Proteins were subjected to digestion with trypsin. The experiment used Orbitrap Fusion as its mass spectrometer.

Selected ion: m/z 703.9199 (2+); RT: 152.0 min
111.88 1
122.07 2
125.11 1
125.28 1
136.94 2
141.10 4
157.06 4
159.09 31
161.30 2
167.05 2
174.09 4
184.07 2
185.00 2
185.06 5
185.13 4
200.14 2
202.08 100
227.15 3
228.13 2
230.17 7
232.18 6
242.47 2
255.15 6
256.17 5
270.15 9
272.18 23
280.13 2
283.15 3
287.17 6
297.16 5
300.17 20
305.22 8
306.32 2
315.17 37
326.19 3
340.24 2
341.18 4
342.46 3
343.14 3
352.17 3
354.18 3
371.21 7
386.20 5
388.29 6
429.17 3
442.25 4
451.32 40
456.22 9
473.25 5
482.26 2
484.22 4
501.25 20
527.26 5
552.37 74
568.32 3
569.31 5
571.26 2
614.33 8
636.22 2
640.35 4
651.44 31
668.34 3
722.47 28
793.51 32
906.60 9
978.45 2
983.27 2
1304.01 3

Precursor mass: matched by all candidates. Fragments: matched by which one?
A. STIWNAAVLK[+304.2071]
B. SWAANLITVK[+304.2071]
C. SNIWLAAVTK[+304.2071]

Select C (SNIWLAAVTK[+304.2071]).

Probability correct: 0.99
Annotation:
- b2, 202.08
- y2, 552.37
- y1, 451.32
- b3, 315.17
- y5, 793.51
- y3, 651.44
- Imm-W, 159.09
- y4, 722.47
- internal IW-CO, 272.18
- internal IW, 300.17
- b4, 501.25
- y6, 906.60
- b5, 614.33
- whole tag, 305.22
- internal WLA, 371.21
- a3, 287.17
- a4, 473.25
- b2-NH3, 185.06
- b3-H2O, 297.16
- internal LAA, 256.17
- b4-NH3, 484.22
- a2, 174.09
- internal WLAA, 442.25
- internal LA, 185.13
- b6-NH3, 668.34
- internal NI, 228.13
- internal NI-CO, 200.14
- b2-H2O, 184.07